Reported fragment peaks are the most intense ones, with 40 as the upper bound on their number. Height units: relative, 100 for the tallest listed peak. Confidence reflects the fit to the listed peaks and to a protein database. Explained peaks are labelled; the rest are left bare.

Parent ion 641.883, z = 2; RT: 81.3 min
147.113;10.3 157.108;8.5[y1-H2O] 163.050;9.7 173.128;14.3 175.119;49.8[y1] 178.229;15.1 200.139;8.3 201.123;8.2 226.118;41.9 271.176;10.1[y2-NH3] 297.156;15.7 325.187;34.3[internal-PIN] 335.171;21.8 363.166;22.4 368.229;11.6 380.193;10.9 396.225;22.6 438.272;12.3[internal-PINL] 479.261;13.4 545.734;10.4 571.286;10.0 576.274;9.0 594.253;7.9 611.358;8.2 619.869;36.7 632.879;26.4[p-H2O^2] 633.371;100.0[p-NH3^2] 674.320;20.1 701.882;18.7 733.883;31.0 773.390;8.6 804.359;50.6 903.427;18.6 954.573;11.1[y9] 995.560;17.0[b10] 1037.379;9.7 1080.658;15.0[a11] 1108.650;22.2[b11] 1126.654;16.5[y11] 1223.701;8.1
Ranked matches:
- RATPINLASAIR 90%
Mods: none
Molecular formula: C55H99N19O16
Intensity explained: 41%
Bond coverage: 4 of 11
Species: Mus musculus
Measured neutral mass: 1281.751 Da
Residues whose order the peaks leave open: A2-T3, P4-A10

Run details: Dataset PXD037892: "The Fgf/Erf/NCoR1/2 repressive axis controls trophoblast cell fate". Taxon: Mus musculus. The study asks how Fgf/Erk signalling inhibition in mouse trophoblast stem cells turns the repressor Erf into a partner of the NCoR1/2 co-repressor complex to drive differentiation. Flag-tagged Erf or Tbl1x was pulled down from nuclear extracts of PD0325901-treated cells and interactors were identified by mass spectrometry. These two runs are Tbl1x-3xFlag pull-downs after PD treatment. Recorded for this sample: strain: TSGFP trophoblast stem cell line; material: trophoblast stem cells; genotype: Tbl1x-3xFlag overexpression; treatment: PD0325901; dose: 3 µM; extract: anti-FLAG co-immunoprecipitation of nuclear extract, on-bead digest; method: Orbitrap Fusion Lumos. Cleaved with trypsin. For these spectra the fragmentation method was HCD.